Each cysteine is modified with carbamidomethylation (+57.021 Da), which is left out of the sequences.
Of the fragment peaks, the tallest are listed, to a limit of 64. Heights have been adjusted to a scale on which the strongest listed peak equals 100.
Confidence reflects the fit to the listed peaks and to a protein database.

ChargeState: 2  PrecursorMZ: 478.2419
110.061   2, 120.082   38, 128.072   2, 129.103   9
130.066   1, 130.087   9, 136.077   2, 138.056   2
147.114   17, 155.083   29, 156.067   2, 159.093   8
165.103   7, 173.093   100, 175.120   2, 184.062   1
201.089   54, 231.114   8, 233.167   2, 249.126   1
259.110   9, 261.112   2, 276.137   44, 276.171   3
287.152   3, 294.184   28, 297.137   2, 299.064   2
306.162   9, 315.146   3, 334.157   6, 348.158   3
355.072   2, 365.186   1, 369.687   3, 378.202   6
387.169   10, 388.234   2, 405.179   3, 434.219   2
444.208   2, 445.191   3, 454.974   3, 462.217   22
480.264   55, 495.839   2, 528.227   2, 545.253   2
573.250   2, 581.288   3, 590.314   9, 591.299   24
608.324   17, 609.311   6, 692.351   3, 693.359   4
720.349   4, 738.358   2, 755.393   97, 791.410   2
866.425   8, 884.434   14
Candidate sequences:
1) AEFQWFK 99%
Mods: none
Elemental formula: C48H62N10O11
Calculated mass: 954.4600 Da
Explained intensity: 83%
Backbone bonds with an ion: 6 of 6
Stretches of unproven order: none
Peak identities: y1 at 147.114 | y2 at 294.184 | y3 at 480.264 | y4 at 608.324 | y5 at 755.393 | y5++ at 378.202 | y6 at 884.434 | b2 at 201.089 | b3 at 348.158 | y1-H2O at 129.103 | y1-NH3 at 130.087 | y2-H2O at 276.171 | y4-H2O at 590.314 | y4-NH3 at 591.299 | y5-NH3++ at 369.687 | y6-H2O at 866.425 | a2 at 173.093 | internal-FQ at 276.137 | internal-QW-CO at 287.152 | internal-WF-CO at 306.162 | internal-QW at 315.146 | internal-WF at 334.157 | internal-EFQ-H2O at 387.169 | internal-EFQ at 405.179 | internal-FQW at 462.217 | immonium F at 120.082 | immonium W at 159.093

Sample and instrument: The biological material was derived from Homo sapiens. Fragmentation = HCD.